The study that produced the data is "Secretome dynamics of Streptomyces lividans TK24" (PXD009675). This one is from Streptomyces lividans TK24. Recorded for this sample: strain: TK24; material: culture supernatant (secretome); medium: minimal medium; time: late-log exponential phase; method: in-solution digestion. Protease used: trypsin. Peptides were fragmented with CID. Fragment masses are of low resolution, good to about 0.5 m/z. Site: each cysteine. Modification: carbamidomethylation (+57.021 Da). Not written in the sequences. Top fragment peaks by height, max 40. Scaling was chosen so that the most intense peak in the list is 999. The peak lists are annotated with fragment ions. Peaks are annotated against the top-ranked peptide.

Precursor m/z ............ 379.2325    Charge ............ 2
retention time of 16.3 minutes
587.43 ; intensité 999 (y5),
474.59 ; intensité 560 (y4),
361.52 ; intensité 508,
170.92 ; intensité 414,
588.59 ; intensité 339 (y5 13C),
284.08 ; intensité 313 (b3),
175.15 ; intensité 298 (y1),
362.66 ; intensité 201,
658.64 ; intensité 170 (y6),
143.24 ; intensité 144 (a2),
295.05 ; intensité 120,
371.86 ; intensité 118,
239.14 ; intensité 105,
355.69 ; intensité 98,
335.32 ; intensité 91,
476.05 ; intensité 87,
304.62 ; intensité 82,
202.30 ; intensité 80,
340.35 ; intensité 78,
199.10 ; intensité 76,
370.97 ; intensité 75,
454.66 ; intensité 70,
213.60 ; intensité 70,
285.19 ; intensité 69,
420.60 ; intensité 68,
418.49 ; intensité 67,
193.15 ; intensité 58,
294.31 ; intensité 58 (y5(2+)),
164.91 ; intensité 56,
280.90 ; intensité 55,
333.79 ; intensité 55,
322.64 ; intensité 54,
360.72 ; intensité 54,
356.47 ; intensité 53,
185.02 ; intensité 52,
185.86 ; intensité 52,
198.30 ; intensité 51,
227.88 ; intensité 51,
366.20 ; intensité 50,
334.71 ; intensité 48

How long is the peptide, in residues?
Peptide length = 7 residues.

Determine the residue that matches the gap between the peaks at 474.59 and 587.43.
A gap of 112.84 fits leucine or isoleucine (L/I), residue mass 113.08.

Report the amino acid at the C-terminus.
The residue is arginine (R).

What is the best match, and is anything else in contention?
1) VALVAER: 85%
2) GLIDALR: 5%
Another sequence also explains some of the peaks.

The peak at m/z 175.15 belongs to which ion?
You are looking at y1 at m/z 175.15, which corresponds to the last residue (R), charge 1+.

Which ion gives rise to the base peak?
Ion y5 is the peak at m/z 587.43: the last 5 residues (LVAER), charge 1+.

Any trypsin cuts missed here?
No, none.